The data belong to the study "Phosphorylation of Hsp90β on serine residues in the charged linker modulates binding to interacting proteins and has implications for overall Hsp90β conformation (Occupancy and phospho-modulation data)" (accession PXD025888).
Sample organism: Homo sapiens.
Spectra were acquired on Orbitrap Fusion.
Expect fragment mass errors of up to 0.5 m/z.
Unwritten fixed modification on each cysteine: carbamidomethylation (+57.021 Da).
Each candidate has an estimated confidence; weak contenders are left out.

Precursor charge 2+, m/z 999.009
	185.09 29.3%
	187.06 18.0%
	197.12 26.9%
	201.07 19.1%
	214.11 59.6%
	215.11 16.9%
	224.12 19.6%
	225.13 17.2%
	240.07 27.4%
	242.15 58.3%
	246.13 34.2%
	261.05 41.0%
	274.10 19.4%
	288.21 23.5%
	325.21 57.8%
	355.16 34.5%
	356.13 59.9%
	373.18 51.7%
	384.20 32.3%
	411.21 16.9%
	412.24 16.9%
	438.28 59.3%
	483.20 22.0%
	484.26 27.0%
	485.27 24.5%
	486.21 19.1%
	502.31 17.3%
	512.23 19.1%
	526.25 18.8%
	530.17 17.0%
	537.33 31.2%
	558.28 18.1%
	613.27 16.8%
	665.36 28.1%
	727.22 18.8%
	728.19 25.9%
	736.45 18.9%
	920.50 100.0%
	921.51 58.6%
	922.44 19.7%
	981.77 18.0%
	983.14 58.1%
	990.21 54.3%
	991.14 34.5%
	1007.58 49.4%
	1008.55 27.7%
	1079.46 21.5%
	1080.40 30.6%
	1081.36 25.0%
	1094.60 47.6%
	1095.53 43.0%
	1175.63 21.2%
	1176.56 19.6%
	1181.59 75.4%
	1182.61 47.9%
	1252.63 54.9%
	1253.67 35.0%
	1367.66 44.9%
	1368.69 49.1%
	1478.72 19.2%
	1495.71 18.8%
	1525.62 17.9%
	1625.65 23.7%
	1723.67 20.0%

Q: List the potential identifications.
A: QLMEQDASSSPSAQVIGLK(+8.01), probability 99%

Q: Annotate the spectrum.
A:
mz,ion
214.11,a2
224.12,b2-18
242.15,b2
325.21,y3
355.16,b3-18
356.13,b3-17
373.18,b3
438.28,y4
484.26,b4-18
502.31,b4
537.33,y5
613.27,b5-17
665.36,y6
727.22,b6-18
728.19,b6-17
736.45,y7
920.50,y9
921.51,y9 13C
990.21,p-18^2+
1007.58,y10
1008.55,y10 13C
1094.60,y11
1181.59,y12
1182.61,y12 13C
1252.63,y13
1253.67,y13 13C
1367.66,y14
1478.72,y15-17
1495.71,y15

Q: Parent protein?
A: Oxysterol-binding protein-related protein 3 (OSBPL3, Q9H4L5), residues 363 to 381.